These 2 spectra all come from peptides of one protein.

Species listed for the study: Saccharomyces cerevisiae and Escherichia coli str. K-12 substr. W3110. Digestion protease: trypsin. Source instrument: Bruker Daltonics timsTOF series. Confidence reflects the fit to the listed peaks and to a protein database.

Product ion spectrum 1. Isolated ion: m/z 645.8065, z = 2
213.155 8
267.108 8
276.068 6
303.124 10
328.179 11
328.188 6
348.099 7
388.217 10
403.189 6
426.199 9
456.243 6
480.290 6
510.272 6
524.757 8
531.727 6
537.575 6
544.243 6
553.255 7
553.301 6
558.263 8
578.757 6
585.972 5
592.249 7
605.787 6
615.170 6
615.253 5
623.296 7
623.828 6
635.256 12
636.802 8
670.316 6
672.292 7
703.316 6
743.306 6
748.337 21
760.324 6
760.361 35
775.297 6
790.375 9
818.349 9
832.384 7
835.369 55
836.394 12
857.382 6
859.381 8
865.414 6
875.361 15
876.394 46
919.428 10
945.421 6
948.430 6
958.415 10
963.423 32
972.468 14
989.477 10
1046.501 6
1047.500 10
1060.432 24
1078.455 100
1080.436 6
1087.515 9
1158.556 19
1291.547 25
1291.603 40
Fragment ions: 635.26 (y5), 748.34 (y6 +L), 835.37 (y7 +S), 963.42 (y8 +Q), 1078.46 (y9 +D), 328.19 (b3 +LVD), 456.24 (b4 +Q), 1087.52 (b9), 1158.56 (b10 +A), 818.35 (y7-17), 945.42 (y8-18), 1060.43 (y9-18), 636.80 (prec-18^2+)
Matches:
1. LVDQSLRC(+57.02)DAN (confident, 99%)

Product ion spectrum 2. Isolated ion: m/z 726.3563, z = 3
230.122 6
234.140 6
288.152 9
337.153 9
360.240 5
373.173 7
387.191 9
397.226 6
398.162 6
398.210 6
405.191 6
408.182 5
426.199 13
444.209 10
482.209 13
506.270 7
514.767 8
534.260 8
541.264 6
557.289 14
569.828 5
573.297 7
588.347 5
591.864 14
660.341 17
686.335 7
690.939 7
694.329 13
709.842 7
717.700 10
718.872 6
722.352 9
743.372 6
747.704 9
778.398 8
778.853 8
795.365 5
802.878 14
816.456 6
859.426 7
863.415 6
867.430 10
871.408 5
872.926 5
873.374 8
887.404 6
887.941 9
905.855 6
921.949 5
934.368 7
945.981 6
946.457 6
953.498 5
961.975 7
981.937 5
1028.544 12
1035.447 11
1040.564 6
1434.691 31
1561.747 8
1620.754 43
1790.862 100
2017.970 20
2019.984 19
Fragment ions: 360.24 (y3 +KGR), 588.35 (y5 +VE), 816.46 (y7 +EV), 1028.54 (y9 +PD), 514.77 (y9^2+), 660.34 (y11^2+ +YQ), 1434.69 (y12 +D), 1620.75 (y13 +W), 867.43 (y14^2+ +I), 1790.86 (y15 +G), 387.19 (b4), 444.21 (b5 +G), 557.29 (b6 +I), 743.37 (b7 +W), 426.20 (b5-18), 373.17 (int. SEVG)
Matches:
1. ASEVGIWDYQPDEVVEKGR (confident, 99%)

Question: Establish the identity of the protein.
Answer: Glutamate synthase [NADPH] large chain (gltB, P09831, Escherichia coli).

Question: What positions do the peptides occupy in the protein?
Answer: ASEVGIWDYQPDEVVEKGR (372-390), LVDQSLRCDAN (638-648).

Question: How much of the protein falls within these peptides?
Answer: 30 of 1486 residues (2%).